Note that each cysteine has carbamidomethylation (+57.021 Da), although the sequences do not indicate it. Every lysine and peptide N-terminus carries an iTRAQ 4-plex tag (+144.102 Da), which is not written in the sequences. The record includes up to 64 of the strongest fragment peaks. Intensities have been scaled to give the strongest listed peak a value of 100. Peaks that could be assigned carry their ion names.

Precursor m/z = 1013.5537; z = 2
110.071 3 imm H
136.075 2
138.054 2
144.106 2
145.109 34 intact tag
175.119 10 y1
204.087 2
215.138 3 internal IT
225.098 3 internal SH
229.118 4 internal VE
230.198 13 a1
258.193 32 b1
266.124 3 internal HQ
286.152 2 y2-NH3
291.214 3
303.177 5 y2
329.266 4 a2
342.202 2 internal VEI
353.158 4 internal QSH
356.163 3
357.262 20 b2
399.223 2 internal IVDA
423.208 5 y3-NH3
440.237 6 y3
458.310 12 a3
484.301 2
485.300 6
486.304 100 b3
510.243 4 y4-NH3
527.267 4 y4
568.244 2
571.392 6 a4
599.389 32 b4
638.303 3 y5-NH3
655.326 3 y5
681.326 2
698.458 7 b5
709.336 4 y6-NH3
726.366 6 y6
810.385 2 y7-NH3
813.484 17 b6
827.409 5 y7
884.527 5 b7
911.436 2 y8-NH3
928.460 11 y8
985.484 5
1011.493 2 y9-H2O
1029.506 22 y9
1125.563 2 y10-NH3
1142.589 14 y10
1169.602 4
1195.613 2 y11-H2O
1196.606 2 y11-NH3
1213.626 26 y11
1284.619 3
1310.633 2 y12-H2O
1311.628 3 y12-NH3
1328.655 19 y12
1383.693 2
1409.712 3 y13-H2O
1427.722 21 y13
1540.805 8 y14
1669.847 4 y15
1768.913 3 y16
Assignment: IVEIVDAITTTAQSHQR (99%)
PTMs: only the fixed ones
Monoisotopic mass: 2025.0977 Da
Intensity explained: 93%
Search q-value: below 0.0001
Organism: Mus musculus

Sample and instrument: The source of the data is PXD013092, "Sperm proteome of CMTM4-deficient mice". organism=Mus musculus. Conditions of this sample: material: sperm; itraq mix: Cmtm4 knockout and wild type. Enzyme: trypsin. For these measurements the instrument was Q Exactive.